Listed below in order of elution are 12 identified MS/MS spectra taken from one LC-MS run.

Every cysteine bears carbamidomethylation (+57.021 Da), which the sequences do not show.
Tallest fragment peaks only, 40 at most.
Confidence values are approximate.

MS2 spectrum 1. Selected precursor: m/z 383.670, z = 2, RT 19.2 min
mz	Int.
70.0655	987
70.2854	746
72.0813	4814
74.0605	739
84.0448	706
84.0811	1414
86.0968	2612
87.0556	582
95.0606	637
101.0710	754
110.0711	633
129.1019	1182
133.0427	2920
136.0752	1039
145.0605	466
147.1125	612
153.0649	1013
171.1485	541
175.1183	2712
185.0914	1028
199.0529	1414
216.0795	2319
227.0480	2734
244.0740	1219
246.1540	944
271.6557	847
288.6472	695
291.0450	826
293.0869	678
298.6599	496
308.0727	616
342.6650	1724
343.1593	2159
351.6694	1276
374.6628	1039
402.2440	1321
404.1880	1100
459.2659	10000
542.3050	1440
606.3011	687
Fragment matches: imm(V) 72.0813, a(1) 133.0427, y(1) 175.1183, b(2)-CH4SO 244.0740, y(2) 246.1540, b(2) 308.0727, p-CH4SO(2+) 351.6694, p-H2O(2+) 374.6628, y(4) 402.2440, y(5) 459.2659, y(6)-CH4SO 542.3050, y(6) 606.3011
Shortlist:
1. CM(+15.99)GGVAR (almost certain)
Protein's organism: Homo sapiens; Stretches of unproven order: G4-V5

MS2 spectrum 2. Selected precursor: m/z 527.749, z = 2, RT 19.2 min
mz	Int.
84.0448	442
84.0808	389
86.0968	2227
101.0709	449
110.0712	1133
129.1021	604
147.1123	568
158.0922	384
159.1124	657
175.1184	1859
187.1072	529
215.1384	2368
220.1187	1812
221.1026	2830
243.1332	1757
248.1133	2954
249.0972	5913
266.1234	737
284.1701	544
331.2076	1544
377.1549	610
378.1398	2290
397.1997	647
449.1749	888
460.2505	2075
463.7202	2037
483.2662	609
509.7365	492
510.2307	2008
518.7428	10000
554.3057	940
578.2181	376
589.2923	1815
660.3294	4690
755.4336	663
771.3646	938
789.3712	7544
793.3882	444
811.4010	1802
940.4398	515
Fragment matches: imm(E-H2O) 84.0448, a(1) 101.0709, imm(H) 110.0712, y(1)-NH3 158.0922, y(1) 175.1184, b(2)-H2O 248.1133, b(2)-NH3 249.0972, b(2) 266.1234, y(3) 331.2076, b(3)-H2O 377.1549, b(3)-NH3 378.1398, b(4)-NH3 449.1749, y(4) 460.2505, y(8)(2+) 463.7202, p-H2O(2+) 518.7428, b(5)-NH3 578.2181, y(5) 589.2923, y(6) 660.3294, y(7)-H2O 771.3646, y(7) 789.3712
Shortlist:
1. QHEAEEGVR (almost certain)
Protein's organism: Homo sapiens; Stretches of unproven order: G7-V8

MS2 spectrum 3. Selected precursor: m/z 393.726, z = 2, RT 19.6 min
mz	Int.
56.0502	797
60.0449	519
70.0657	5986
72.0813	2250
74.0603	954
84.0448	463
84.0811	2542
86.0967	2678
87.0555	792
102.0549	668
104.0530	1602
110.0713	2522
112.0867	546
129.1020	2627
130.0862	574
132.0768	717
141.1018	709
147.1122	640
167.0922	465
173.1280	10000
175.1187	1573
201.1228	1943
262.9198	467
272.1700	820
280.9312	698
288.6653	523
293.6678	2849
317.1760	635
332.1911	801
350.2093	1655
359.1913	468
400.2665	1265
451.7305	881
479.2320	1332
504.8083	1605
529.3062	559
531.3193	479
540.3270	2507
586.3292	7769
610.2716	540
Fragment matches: a(1) 60.0449, imm(P) 70.0657, imm(E-H2O) 84.0448, imm(K-NH3) 84.0811, imm(L/I) 86.0967, imm(E) 102.0549, imm(R-NH3) 112.0867, a(2) 173.1280, y(1) 175.1187, b(2) 201.1228, y(2) 272.1700, y(5)(2+) 293.6678, y(6)(2+) 350.2093, y(3) 400.2665, y(4) 529.3062, y(5) 586.3292
Shortlist:
1. SLGEKPR (almost certain)
Protein's organism: Homo sapiens; Stretches of unproven order: none

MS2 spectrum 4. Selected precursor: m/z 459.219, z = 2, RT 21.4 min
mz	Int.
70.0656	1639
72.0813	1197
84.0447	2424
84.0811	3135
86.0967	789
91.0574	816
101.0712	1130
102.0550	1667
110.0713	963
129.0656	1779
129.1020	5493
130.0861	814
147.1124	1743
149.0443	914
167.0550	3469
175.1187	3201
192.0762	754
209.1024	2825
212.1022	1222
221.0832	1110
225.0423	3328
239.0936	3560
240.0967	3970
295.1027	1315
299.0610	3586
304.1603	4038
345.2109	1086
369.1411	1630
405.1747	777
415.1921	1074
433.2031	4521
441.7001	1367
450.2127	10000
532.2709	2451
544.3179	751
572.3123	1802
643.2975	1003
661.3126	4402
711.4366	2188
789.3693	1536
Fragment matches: imm(V) 72.0813, imm(E-H2O) 84.0447, a(1) 101.0712, imm(E) 102.0550, y(1) 175.1187, b(2)-NH3 240.0967, y(2) 304.1603, b(3)-NH3 369.1411, y(3)-H2O 415.1921, y(3) 433.2031, p-H2O(2+) 450.2127, y(4) 532.2709, y(5)-H2O 643.2975, y(5) 661.3126, y(6) 789.3693
Shortlist:
1. QQEVEER (almost certain)
Protein's organism: Homo sapiens; Stretches of unproven order: none

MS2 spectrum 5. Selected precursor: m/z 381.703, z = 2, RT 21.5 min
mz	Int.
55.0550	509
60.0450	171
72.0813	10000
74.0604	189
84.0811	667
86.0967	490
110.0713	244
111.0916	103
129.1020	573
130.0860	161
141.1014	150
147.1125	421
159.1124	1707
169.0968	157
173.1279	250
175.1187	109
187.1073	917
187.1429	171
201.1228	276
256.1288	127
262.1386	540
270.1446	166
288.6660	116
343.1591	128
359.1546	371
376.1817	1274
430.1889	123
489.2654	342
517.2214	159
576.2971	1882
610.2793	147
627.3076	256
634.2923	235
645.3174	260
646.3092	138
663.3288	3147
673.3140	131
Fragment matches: imm(S) 60.0450, imm(V) 72.0813, imm(K-NH3) 84.0811, imm(L/I) 86.0967, y(1)-H2O 129.1020, y(1)-NH3 130.0860, y(1) 147.1125, a(2) 159.1124, b(2)-H2O 169.0968, int. SI-CO 173.1279, b(2) 187.1073, int. SI 201.1228, b(3)-H2O 256.1288, y(2) 262.1386, int. IND 343.1591, y(3)-NH3 359.1546, y(3) 376.1817, int. SIND 430.1889, y(4) 489.2654, y(5) 576.2971, y(6)-H2O 645.3174, y(6) 663.3288
Shortlist:
1. VSSINDK (almost certain)
Protein's organism: Homo sapiens; Stretches of unproven order: none

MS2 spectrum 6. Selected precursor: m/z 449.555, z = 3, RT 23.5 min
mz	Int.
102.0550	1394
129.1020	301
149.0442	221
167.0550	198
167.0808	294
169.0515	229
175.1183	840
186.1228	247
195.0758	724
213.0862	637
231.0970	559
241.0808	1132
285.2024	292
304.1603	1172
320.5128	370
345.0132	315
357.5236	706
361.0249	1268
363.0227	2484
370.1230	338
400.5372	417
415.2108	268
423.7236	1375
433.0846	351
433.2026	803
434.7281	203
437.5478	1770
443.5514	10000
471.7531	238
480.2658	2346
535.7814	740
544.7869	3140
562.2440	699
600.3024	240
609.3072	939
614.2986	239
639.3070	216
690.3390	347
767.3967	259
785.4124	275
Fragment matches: a(1) 102.0550, y(1) 175.1183, a(2) 231.0970, b(2)-H2O 241.0808, int. RK 285.2024, y(2) 304.1603, y(7)(3+) 320.5128, b(3)-H2O 370.1230, y(6)-NH3(2+) 415.2108, y(6)(2+) 423.7236, y(3) 433.2026, p-H2O(3+) 443.5514, y(7)-NH3(2+) 471.7531, y(7)(2+) 480.2658, y(8)-H2O(2+) 535.7814, y(8)(2+) 544.7869, y(4) 562.2440, y(9)-H2O(2+) 600.3024, y(9)(2+) 609.3072, b(5)-H2O 639.3070, y(5) 690.3390, b(6)-H2O 767.3967, b(6) 785.4124
Shortlist:
1. EEELRKEEER (almost certain)
Protein's organism: Homo sapiens; Stretches of unproven order: none

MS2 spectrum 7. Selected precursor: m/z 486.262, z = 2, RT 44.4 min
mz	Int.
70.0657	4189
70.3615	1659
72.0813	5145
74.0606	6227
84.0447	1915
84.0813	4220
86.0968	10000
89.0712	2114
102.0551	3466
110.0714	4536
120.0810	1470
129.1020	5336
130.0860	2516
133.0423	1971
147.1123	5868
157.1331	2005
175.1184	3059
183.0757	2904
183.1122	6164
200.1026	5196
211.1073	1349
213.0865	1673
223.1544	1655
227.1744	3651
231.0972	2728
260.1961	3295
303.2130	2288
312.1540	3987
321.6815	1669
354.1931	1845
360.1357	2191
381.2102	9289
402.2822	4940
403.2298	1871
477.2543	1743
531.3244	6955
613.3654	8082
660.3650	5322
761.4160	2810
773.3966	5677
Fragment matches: imm(V) 72.0813, imm(T) 74.0606, a(1) 84.0447, imm(K-NH3) 84.0813, imm(E) 102.0551, y(1)-H2O 129.1020, y(1)-NH3 130.0860, y(1) 147.1123, a(2) 183.1122, b(2) 211.1073, int. TE-H2O 213.0865, int. TE 231.0972, y(2) 303.2130, b(3) 312.1540, y(5)-H2O(2+) 321.6815, y(6)(2+) 381.2102, y(3) 402.2822, p-H2O(2+) 477.2543, y(4) 531.3244, y(5) 660.3650, y(6) 761.4160
Shortlist:
1. (-17.03)-QVTEEVRK (almost certain)
Protein's organism: Homo sapiens; Stretches of unproven order: Q1-V2
Apparently also in the isolation window: AQCPIVER, charge 2, m/z 486.75; its peaks: y(1) 175.1184, b(2) 200.1026, b(3) 360.1357, y(3) 403.2298, y(5) 613.3654, y(6) 773.3966

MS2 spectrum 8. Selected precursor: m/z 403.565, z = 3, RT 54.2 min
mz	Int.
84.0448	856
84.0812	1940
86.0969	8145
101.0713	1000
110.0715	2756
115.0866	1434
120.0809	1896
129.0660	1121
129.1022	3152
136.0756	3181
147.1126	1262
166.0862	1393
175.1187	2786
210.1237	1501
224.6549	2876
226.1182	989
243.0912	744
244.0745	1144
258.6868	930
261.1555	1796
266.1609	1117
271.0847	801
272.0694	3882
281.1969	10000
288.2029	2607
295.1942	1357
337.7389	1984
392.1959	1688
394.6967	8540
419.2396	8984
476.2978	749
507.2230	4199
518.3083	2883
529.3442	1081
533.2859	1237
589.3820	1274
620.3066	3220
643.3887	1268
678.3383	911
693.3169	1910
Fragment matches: imm(K-NH3) 84.0812, imm(L/I) 86.0969, imm(H) 110.0715, y(1)-H2O 129.1022, y(1) 147.1126, y(2) 261.1555, b(2) 266.1609, b(5)(2+) 295.1942, y(3) 392.1959, b(4) 476.2978, y(4) 507.2230, b(5) 589.3820, y(5) 620.3066
Shortlist:
1. HKPLLIDMNK (almost certain)
Protein's organism: Homo sapiens; Stretches of unproven order: H1-K2, P3-L4

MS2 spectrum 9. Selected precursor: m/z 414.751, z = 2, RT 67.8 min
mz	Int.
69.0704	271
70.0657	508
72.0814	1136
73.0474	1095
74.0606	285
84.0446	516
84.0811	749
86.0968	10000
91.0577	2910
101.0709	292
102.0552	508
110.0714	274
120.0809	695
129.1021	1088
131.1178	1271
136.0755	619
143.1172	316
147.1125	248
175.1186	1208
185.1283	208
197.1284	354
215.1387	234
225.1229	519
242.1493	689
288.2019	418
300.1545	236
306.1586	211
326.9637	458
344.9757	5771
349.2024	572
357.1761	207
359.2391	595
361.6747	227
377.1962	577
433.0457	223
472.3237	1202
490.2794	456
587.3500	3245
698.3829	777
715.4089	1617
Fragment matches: imm(Q-NH3) 84.0446, imm(L/I) 86.0968, imm(Q) 101.0709, y(1) 175.1186, int. LA 185.1283, b(2)-NH3 225.1229, b(2) 242.1493, y(2) 288.2019, int. DLA 300.1545, y(6)-H2O(2+) 349.2024, b(3) 357.1761, y(3) 359.2391, y(4) 472.3237, y(5) 587.3500, y(6)-NH3 698.3829, y(6) 715.4089
Shortlist:
1. IQDLAIR (almost certain)
Protein's organism: Homo sapiens; Stretches of unproven order: none

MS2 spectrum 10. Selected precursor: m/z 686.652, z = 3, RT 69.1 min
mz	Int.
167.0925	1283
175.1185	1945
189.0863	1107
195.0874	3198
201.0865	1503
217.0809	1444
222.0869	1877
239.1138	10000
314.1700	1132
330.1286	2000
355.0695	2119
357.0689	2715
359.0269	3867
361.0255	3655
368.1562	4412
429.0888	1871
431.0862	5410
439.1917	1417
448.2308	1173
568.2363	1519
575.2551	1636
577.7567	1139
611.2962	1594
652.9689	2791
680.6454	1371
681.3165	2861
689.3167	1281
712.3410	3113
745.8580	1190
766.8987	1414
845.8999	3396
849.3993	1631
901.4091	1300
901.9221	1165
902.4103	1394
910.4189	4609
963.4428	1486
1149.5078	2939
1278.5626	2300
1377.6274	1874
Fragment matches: y(1) 175.1185, int. EA 201.0865, b(2) 239.1138, int. AEI 314.1700, int. EAE 330.1286, b(3) 368.1562, b(4) 439.1917, y(3) 448.2308, b(5) 568.2363, y(9)(2+) 575.2551, y(4) 611.2962, y(16)(3+) 652.9689, p-H2O(3+) 680.6454, b(6) 681.3165, y(11)(2+) 689.3167, y(5) 712.3410, y(12)(2+) 745.8580, y(14)(2+) 845.8999, y(6) 849.3993, y(15)-H2O(2+) 901.4091, y(15)-NH3(2+) 901.9221, y(15)(2+) 910.4189, y(7) 963.4428, y(9) 1149.5078, y(10) 1278.5626, y(11) 1377.6274
Shortlist:
1. THEAEIVEGENHTYCIR (almost certain)
Protein's organism: Homo sapiens; Stretches of unproven order: G9-E10, C15-I16

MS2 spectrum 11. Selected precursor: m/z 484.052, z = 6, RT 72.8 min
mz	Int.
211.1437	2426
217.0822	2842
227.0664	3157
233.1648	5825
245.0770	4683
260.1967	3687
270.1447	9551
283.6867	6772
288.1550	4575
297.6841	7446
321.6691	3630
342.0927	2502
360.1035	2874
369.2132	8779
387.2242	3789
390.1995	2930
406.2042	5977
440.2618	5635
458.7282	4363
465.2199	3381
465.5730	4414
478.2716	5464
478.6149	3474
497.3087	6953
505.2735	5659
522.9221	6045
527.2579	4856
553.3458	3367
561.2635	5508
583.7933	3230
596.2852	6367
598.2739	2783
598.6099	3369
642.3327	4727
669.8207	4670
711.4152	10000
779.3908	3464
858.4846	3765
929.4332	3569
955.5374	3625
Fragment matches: int. ED-CO 217.0822, int. ED-H2O 227.0664, int. ED 245.0770, b(3)-H2O 270.1447, b(3) 288.1550, y(6)(2+) 321.6691, int. EDD-H2O 342.0927, int. EDD 360.1035, b(4)-H2O 369.2132, b(4) 387.2242, y(7)(2+) 390.1995, y(4) 406.2042, y(8)(2+) 458.7282, y(12)(3+) 465.5730, y(5) 505.2735, y(14)(3+) 522.9221, y(9)(2+) 527.2579, y(15)(3+) 561.2635, y(6) 642.3327, y(7) 779.3908
Shortlist:
1. SVTVVEDDEDEDGDDLLHHHHVSGSR (highly likely)
Protein's organism: Homo sapiens; Stretches of unproven order: S1-T3, V5-E11, G13-D14, D15-L17, S23-R26

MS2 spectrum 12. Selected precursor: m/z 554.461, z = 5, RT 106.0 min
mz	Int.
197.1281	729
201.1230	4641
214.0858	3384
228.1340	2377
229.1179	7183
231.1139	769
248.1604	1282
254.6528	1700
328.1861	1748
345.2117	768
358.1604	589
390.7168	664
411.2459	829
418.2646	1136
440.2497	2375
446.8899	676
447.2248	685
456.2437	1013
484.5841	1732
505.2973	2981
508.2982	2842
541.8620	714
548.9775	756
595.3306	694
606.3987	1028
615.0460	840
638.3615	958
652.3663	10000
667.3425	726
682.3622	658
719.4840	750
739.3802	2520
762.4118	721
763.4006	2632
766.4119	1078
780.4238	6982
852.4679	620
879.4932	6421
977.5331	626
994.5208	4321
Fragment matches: b(2)-CH4SO 231.1139, y(4)(2+) 254.6528, y(3) 411.2459, y(12)(3+) 446.8899, y(12)(3+) isotope 447.2248, y(13)(3+) 484.5841, y(4) 508.2982, y(5) 595.3306, y(6) 682.3622, y(7) 739.3802, y(8) 852.4679
Shortlist:
1. FM(+15.99)EENEGHIVDIHDFSLGSSPHVR (highly likely)
Protein's organism: Homo sapiens; Stretches of unproven order: F1-D11, H13-S16, H22-R24

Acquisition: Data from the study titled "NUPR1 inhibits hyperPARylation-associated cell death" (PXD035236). Organism of origin: Homo sapiens. Sample conditions: strain: MiaPaCa-2; material: cell lysate immunoprecipitate; genotype: Flag-NUPR1 overexpression; treatment: glucose starvation; time: 24 h; extract: anti-Flag immunoprecipitation. The proteins were cleaved with trypsin. The measurements used Q Exactive Plus as the mass spectrometer and HCD for fragmentation.